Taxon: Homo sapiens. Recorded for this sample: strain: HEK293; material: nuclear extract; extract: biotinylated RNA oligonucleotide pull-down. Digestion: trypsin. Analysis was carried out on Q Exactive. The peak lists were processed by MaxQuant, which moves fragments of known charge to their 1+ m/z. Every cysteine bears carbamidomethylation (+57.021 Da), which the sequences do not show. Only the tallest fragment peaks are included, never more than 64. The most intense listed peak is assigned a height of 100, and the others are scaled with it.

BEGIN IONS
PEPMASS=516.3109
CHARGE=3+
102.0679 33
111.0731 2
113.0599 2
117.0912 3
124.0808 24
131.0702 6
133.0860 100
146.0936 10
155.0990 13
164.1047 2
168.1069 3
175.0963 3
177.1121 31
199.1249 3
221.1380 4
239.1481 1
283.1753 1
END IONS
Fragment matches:
  283.18 b5^2
Peptide candidates:
#1 [Gln->pyro-Glu]-QLLARLDARPLAAR | 60%
#2 none of these | 40%
Precursor neutral mass: 1545.911 Da